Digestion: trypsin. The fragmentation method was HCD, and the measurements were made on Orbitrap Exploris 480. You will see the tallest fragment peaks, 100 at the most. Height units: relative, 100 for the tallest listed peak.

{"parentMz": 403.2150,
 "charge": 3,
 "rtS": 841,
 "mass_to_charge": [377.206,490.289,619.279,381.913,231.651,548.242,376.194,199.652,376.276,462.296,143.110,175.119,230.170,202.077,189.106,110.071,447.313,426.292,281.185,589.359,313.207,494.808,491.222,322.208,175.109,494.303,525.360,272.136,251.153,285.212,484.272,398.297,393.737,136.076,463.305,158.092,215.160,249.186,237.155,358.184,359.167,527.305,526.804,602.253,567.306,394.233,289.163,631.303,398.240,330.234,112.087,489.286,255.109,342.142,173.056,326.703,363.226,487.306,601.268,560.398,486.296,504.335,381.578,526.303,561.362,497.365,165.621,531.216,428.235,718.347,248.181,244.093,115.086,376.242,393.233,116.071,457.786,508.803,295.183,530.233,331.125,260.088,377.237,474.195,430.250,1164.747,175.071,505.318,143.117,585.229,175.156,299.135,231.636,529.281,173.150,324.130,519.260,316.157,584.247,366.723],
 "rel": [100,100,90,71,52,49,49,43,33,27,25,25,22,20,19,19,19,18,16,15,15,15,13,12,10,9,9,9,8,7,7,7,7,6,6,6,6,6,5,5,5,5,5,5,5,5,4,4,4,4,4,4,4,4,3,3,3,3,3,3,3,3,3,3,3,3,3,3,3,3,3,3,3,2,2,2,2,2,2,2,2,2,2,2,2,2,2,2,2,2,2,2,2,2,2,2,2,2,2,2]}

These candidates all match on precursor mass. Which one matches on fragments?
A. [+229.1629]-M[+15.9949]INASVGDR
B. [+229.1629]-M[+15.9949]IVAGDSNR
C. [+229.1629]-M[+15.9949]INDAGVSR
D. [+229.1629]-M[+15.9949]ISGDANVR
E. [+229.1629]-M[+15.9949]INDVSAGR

Answer: B

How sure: confident, 99%
Assigned peaks: 112.087 imm. R-NH3 | 158.092 y1-NH3 | 173.056 int GD | 175.119 y1 | 230.170 tag ion | 244.093 int AGD | 260.088 int GDS | 272.136 y2-NH3 | 289.163 y2 | 331.125 int AGDS | 358.184 y3-H2O | 359.167 y3-NH3 | 376.194 y3 | 377.206 b1 | 426.292 b2-CH4SO | 462.296 a2 | 474.195 y4-NH3 | 490.289 b2 | 491.222 y4 | 525.360 b3-CH4SO | 530.233 y5-H2O | 531.216 y5-NH3 | 548.242 y5 | 561.362 a3 | 589.359 b3 | 601.268 y6-H2O | 602.253 y6-NH3 | 619.279 y6 | 718.347 y7